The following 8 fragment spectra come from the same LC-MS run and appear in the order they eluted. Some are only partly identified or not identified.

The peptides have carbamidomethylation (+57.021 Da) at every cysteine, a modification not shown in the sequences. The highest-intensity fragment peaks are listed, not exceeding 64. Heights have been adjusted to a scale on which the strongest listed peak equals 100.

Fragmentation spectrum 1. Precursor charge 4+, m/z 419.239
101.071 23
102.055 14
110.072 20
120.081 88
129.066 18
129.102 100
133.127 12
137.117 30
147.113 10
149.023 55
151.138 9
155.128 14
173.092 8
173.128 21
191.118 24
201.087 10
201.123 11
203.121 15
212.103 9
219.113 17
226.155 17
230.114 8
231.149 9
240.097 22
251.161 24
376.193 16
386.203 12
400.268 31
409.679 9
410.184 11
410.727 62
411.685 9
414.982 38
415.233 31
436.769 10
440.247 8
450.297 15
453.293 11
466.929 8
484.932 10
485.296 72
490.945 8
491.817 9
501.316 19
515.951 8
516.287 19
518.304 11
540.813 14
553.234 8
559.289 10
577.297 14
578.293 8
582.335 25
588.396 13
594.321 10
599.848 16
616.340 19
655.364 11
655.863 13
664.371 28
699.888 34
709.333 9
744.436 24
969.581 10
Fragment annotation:
147.113,y1
400.268,y3
501.316,y4
251.161,y4(2+)
616.340,y5
744.436,y6
436.769,y7(2+)
969.581,y8
485.296,y8(2+)
599.848,y10(2+)
664.371,y11(2+)
699.888,y12(2+)
466.929,y12(3+)
515.951,y13(3+)
577.297,b5
129.102,y1-18
540.813,y9-17(2+)
655.364,y11-18(2+)
655.863,y11-17(2+)
230.114,b4-17(2+)
559.289,b5-18
414.982,parent-17(4+)
101.071,immonium Q
102.055,immonium E
120.081,immonium F
415.233,parent-17(4+)+i
Plausible peptides: {"KFAETQPKKDTPRK": 0.99}
Mods: none; Elemental formula: C74H124N22O22; Explained intensity: 53%; Source protein: Elongation factor 1-gamma (EEF1G, P26641); Residues: 220-233; Observed mass: 1672.927 Da; Order not shown by the fragments: P12-R13

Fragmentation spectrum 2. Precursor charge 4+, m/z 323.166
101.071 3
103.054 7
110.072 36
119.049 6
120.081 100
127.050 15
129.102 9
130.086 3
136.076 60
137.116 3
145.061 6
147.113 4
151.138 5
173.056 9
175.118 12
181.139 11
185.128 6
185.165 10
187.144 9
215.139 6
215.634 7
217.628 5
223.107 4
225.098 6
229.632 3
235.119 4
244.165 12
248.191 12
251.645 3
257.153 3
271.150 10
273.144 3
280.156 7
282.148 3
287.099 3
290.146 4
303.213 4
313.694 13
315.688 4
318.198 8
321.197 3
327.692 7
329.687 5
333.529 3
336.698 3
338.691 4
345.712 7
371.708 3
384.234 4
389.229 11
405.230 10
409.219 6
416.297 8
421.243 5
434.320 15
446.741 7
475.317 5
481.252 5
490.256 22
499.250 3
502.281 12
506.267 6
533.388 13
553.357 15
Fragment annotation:
175.118,y1
303.213,y2
416.297,y3
553.357,y4
345.712,y5(2+)
389.229,y6(2+)
446.741,y7(2+)
490.256,y8(2+)
481.252,y8-18(2+)
225.098,internal-SH
110.072,immonium H
120.081,immonium F
136.076,immonium Y
Plausible peptides: {"FYSDSHHLKR": 0.99}
Mods: none; Elemental formula: C58H84N18O16; Explained intensity: 47%; Source protein: PHD finger protein 3 (PHF3, Q92576); Residues: 1923-1932; Observed mass: 1288.635 Da; Order not shown by the fragments: F1-Y2

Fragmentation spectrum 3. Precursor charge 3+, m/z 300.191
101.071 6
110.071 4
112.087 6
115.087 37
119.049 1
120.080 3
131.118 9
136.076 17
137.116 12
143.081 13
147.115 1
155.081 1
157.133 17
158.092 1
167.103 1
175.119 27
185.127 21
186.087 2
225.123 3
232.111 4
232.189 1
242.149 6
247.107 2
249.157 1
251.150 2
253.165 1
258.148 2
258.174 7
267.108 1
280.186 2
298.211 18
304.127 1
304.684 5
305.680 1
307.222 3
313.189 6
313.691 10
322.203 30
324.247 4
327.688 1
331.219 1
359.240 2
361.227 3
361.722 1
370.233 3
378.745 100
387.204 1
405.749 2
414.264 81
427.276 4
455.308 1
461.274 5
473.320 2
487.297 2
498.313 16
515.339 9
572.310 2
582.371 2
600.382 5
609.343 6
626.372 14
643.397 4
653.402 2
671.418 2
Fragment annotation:
175.119,y1
331.219,y2
515.339,y4
258.174,y4(2+)
643.397,y5
322.203,y5(2+)
378.745,y6(2+)
414.264,y7(2+)
143.081,b2
158.092,y1-17
427.276,y3-17
498.313,y4-17
626.372,y5-17
313.691,y5-17(2+)
370.233,y6-17(2+)
405.749,y7-17(2+)
115.087,a2
157.133,internal-AL-28
185.127,internal-AL
242.149,internal-LQ
313.189,internal-ALQ
101.071,immonium Q
112.087,immonium R-17
Plausible peptides: {"AALQALRR": 0.99}
Mods: none; Elemental formula: C38H71N15O10; Explained intensity: 75%; Source protein: Charged multivesicular body protein 4a (CHMP4A, Q9BY43); Residues: 61-68; Observed mass: 897.551 Da; Order not shown by the fragments: A5-L6

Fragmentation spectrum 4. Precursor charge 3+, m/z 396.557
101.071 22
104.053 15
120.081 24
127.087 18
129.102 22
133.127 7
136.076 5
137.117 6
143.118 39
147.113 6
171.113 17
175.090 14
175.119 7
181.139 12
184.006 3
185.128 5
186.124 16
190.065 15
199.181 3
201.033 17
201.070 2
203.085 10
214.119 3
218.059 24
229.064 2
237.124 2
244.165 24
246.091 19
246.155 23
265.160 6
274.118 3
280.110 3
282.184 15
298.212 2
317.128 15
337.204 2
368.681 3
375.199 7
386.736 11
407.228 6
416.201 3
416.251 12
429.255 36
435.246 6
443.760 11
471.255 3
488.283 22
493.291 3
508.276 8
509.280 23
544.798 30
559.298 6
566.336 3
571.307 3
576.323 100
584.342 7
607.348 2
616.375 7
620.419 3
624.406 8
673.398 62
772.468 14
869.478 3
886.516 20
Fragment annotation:
175.119,y1
246.155,y2
375.199,y3
488.283,y4
616.375,y5
673.398,y6
337.204,y6(2+)
772.468,y7
386.736,y7(2+)
886.516,y8
443.760,y8(2+)
509.280,y9(2+)
544.798,y10(2+)
171.113,b2
416.201,b4
471.255,y4-17
869.478,y8-17
435.246,y8-17(2+)
143.118,a2
317.128,internal-AMN
104.053,immonium M
Plausible peptides: {"VAMNVGKLEAR": 0.99}
Mods: none; Elemental formula: C50H90N16O15S; Explained intensity: 40%; Source protein: General transcription factor 3C polypeptide 1 (GTF3C1, Q12789); Residues: 391-401; Observed mass: 1186.649 Da; Order not shown by the fragments: none

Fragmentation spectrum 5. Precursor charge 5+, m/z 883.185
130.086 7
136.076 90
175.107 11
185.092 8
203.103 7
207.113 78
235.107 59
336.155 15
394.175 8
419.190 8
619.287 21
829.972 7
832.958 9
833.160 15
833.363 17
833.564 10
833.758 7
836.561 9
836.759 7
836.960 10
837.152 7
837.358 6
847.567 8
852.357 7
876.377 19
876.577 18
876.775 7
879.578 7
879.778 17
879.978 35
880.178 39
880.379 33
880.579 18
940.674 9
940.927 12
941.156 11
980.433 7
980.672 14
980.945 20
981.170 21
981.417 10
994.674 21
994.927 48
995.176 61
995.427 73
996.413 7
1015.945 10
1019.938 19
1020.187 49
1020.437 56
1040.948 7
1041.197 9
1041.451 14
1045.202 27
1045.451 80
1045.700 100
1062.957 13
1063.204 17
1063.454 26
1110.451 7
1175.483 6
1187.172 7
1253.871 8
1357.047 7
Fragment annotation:
394.175,y3
619.287,y6
876.377,y8
1110.451,y18(2+)
235.107,b2
336.155,b3
130.086,y1-17
419.190,b4-18
207.113,a2
879.578,parent-18(5+)
879.778,parent-17(5+)
136.076,immonium Y
879.978,parent-17(5+)+i
880.178,parent-17(5+)+2i
880.379,parent-17(5+)+3i
Plausible peptides: {"YATTGCSLTLHHTEKPEHEDICEYRPYSCPCPGASCK": 0.60}
Observed mass: 4410.889 Da

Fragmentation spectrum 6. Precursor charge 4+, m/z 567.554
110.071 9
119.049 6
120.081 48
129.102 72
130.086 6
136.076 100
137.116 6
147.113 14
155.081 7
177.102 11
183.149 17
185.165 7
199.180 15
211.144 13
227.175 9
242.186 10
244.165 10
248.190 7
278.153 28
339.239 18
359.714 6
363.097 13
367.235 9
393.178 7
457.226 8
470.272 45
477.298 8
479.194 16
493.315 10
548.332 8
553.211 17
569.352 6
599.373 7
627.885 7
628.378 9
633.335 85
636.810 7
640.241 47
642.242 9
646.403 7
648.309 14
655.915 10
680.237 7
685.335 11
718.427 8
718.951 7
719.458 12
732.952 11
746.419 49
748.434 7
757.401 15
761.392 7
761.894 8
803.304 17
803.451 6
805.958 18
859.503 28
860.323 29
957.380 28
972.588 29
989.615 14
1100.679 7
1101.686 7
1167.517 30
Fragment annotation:
147.113,y1
278.153,y2
393.178,y3
553.211,y4
640.241,y5
803.304,y6
860.323,y7
957.380,y8
479.194,y8(2+)
1167.517,y10
648.309,y11(2+)
761.392,y13(2+)
470.272,b4
633.335,b5
746.419,b6
859.503,b7
972.588,b8
1100.679,b9
599.373,b10(2+)
655.915,b11(2+)
732.952,b13(2+)
129.102,y1-18
130.086,y1-17
120.081,b2-17(2+)
718.427,a6
155.081,internal-PG
183.149,internal-PL-28
199.180,internal-II-28
211.144,internal-PL
227.175,internal-II
242.186,internal-IK
339.239,internal-IKP
363.097,internal-SCD
680.237,internal-PGYSCD
136.076,immonium Y
761.894,y13(2+)+i
1101.686,b9+i
Plausible peptides: {"VRVDYIIIKPLPGYSCDMK": 0.99}
Mods: only the fixed ones; Elemental formula: C103H167N25O28S2; Explained intensity: 79%; Source protein: Glycerophosphocholine phosphodiesterase GPCPD1 (GPCPD1, Q9NPB8); Residues: 288-306; Observed mass: 2266.187 Da; Order not shown by the fragments: V1-D4

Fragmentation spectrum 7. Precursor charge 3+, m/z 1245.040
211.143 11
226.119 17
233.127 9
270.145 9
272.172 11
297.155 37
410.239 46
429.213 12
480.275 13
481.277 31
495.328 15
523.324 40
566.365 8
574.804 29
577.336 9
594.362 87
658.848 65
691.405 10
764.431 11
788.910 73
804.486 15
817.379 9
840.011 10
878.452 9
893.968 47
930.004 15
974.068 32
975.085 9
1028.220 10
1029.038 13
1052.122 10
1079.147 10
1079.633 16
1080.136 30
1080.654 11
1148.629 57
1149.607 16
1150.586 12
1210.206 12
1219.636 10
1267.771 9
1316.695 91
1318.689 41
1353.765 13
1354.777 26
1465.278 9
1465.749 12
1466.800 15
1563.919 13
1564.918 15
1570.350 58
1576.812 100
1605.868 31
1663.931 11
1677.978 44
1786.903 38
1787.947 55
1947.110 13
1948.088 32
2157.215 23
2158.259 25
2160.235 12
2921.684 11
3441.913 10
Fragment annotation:
272.172,y2
764.431,y8
1148.629,y12
574.804,y12(2+)
1219.636,y13
1316.695,y14
658.848,y14(2+)
1576.812,y16
788.910,y16(2+)
1786.903,y18
893.968,y18(2+)
1465.278,y29(2+)
1570.350,y31(2+)
1605.868,y32(2+)
211.143,b2
410.239,b4
523.324,b5
594.362,b6
691.405,b7
804.486,b8
1267.771,b12
1677.978,b16
1947.110,b19
974.068,b19(2+)
1079.147,b21(2+)
577.336,b6-17
495.328,a5
566.365,a6
226.119,internal-PQ
270.145,internal-APT
297.155,internal-PQA
429.213,internal-PYPA
480.275,internal-PTAPL
481.277,internal-PQALA
Plausible peptides: {"LPQALAPLPPRLPELAPTAPLPYPAPEASGPPAVAPR": 0.90}
Mods: none; Elemental formula: C175H278N44O46; Explained intensity: 69%; Source protein: Vacuolar protein sorting-associated protein 37B (VPS37B, Q9H9H4); Residues: 169-205; Observed mass: 3732.098 Da; Order not shown by the fragments: L1-P2, Q3-A4, P9-L12, P13-A16, P17-A19, P20-L21, P22-Y23, P26-S29, G30-A35, P36-R37

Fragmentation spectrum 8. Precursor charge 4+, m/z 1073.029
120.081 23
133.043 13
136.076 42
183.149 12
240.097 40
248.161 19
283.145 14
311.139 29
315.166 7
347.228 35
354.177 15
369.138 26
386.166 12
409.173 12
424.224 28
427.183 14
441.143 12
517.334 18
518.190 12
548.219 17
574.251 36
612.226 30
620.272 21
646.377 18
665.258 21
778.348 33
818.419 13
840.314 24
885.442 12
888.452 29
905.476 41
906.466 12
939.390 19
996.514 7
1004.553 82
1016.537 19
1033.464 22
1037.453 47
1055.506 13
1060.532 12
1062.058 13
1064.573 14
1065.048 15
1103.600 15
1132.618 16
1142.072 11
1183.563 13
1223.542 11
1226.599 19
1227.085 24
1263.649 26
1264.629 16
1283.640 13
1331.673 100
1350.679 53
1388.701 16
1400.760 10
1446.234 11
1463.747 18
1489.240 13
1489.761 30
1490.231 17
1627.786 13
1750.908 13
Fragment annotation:
1004.553,y9
1226.599,y21(2+)
1331.673,y23(2+)
1350.679,y35(3+)
240.097,b2
369.138,b3
612.226,b5
1037.453,b9
1627.786,b14
315.166,internal-ISN
386.166,internal-QEQ
120.081,immonium F
136.076,immonium Y
Plausible peptides: {"[Gln->pyro-Glu]-QQEQDPTNLYISNLPLSMDEQELENMLKPFGQVISTR": 0.60}
Observed mass: 4288.087 Da

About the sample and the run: This sample is of Homo sapiens origin. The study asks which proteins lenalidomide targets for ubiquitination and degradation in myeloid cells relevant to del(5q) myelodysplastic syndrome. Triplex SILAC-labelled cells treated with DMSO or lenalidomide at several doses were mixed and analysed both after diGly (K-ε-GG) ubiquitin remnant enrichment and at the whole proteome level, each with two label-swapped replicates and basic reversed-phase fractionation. The sample: extract: whole proteome; method: triplex SILAC (light/medium/heavy), basic reversed-phase fractionation, Q Exactive; silac mix: light DMSO, medium lenalidomide 1 uM, heavy lenalidomide 10 uM; fraction: 02. Cleaved with trypsin. Fragmentation was done with HCD.